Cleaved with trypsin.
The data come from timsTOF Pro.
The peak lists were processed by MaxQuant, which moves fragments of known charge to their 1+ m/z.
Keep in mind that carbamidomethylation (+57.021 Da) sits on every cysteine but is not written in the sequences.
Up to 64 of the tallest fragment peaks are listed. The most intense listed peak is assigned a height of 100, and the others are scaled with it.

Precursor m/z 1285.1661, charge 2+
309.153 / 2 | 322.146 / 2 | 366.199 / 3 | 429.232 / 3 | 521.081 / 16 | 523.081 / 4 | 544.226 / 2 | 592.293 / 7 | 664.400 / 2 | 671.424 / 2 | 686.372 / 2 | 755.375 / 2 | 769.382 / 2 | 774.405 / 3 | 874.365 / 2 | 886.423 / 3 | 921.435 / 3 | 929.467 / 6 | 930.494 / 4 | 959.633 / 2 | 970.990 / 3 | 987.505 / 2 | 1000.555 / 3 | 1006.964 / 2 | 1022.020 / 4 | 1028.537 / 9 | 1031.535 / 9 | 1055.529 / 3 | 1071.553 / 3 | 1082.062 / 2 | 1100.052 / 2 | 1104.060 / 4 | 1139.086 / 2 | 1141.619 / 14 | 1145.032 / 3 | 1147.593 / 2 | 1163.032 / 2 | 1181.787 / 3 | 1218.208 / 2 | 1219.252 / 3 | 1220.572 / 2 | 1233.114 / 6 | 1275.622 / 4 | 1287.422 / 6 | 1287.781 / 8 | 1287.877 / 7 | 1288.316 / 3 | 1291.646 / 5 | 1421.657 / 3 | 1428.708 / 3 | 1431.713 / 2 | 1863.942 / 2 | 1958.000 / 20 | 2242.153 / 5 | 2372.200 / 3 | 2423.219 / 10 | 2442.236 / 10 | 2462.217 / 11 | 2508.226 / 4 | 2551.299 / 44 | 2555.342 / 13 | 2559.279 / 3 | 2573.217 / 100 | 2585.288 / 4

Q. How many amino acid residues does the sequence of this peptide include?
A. 22 residues in total.

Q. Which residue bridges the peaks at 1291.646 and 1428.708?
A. Observed difference: 137.062. Matching residue: histidine (H). Residue mass: 137.059.

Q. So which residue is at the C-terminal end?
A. K, lysine.

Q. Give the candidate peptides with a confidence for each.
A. {"VVETVYTHVLHPYPTQITQSEK": "confident"}

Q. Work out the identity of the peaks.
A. {"592.293": "y5", "1031.535": "y9", "1291.646": "y11", "1428.708": "y12", "2242.153": "y19", "429.232": "b4", "929.467": "b8", "1028.537": "b9", "1141.619": "b10", "1104.060": "b19++", "1147.593": "b20++", "2423.219": "b21", "774.405": "b7-H2O", "1139.086": "b20-NH3++"}

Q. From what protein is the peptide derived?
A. Dolichyl-diphosphooligosaccharide--protein glycosyltransferase subunit 1 (Rpn1, Q91YQ5), residues 131 to 152.

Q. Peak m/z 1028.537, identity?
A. At m/z 1028.537 the ion is b9, which denotes the first 9 residues (VVETVYTHV), charge 1+.